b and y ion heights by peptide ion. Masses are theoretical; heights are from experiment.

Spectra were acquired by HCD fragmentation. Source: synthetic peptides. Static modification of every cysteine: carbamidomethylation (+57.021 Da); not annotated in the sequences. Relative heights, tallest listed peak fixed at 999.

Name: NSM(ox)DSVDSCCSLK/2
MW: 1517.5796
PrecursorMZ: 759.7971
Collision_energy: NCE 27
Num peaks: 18
147.113 116 y1
202.082 130 b2
260.197 36 y2
347.229 64 y3
349.118 63 b3
464.145 128 b4
507.260 128 y4
551.177 115 b5
659.260 247 y11(2+)
667.290 189 y5
702.776 196 y12(2+)
754.322 385 y6
765.272 38 b7
869.349 999 y7
968.418 381 y8
1055.450 380 y9
1170.477 522 y10
1317.512 49 y11

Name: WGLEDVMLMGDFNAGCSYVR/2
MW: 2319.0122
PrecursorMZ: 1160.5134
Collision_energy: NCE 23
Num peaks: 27
175.119 180 y1
274.187 113 y2
357.192 32 b3
437.251 43 y3
486.235 141 b4
524.283 110 y4
601.262 166 b5
684.313 49 y5
700.330 233 b6
741.335 330 y6
812.372 235 y7
831.371 257 b7
926.415 239 y8
944.455 463 b8
1038.963 82 y18(2+)
1073.483 268 y9
1075.495 491 b9
1132.517 185 b10
1188.510 189 y10
1245.532 999 y11
1247.543 154 b11
1376.572 528 y12
1394.612 42 b12
1489.656 232 y13
1508.655 81 b13
1579.692 79 b14
1620.697 172 y14

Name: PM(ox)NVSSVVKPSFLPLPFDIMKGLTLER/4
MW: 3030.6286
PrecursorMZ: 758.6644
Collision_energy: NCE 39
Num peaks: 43
175.119 432 y1
209.126 18 y3(2+)
245.095 732 b2
304.162 119 y2
359.138 616 b3
408.751 149 y7(2+)
417.246 425 y3
458.207 676 b4
473.927 12 y12(3+)
518.293 174 y4
528.281 50 b10(2+)
530.813 55 y9(2+)
545.239 168 b5
588.326 103 y10(2+)
631.377 107 y5
632.271 134 b6
645.332 30 b12(2+)
661.860 90 y11(2+)
688.399 999 y6
701.874 53 b13(2+)
710.387 974 y12(2+)
731.339 127 b7
750.400 27 b14(2+)
766.929 82 y13(2+)
806.942 25 b15(2+)
815.455 207 y14(2+)
816.494 523 y7
830.408 110 b8
871.997 35 y15(2+)
945.531 52 y16(2+)
947.534 434 y8
958.503 27 b9
989.048 19 y17(2+)
1037.574 43 y18(2+)
1055.555 17 b10
1060.618 230 y9
1175.645 176 y10
1322.714 111 y11
1402.740 55 b13
1419.766 591 y12
1532.850 50 y13
1612.877 21 b15
1629.903 273 y14

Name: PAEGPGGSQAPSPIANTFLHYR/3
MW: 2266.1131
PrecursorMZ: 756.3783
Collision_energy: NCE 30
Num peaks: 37
169.097 439 b2
175.119 160 y1
238.124 69 y3(2+)
298.140 350 b3
338.182 268 y2
355.161 268 b4
418.724 68 y6(2+)
475.241 458 y3
475.746 86 y7(2+)
509.235 86 b6
511.264 227 y8(2+)
566.257 154 b7
588.325 359 y4
616.333 979 y10(2+)
653.289 135 b8
659.849 81 y11(2+)
708.375 495 y12(2+)
735.394 454 y5
743.894 126 y13(2+)
781.348 399 b9
836.441 301 y6
852.385 918 b10
949.437 50 b11
950.484 779 y7
956.987 224 y18(2+)
965.476 57 b20(2+)
985.498 245 y19(2+)
1021.521 999 y8
1036.469 557 b12
1050.019 109 y20(2+)
1085.537 56 y21(2+)
1134.605 225 y9
1231.658 535 y10
1246.606 71 b14
1317.643 44 b15
1318.690 177 y11
1415.743 401 y12

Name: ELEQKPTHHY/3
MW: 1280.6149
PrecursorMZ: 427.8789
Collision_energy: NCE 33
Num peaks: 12
182.081 126 y1
243.134 64 b2
319.140 733 y2
327.653 115 y5(2+)
391.701 122 y6(2+)
455.730 42 y7(2+)
456.199 214 y3
520.251 99 y8(2+)
557.247 148 y4
576.793 55 y9(2+)
654.299 999 y5
782.394 153 y6

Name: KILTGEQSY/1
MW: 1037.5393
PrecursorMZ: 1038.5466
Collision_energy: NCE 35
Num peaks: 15
182.081 478 y1
242.186 216 b2
269.113 260 y2
355.270 658 b3
397.172 515 y3
456.318 619 b4
513.340 339 b5
526.214 36 y4
583.236 69 y5
642.382 999 b6
684.284 387 y6
770.441 649 b7
797.368 346 y7
857.473 381 b8
910.452 42 y8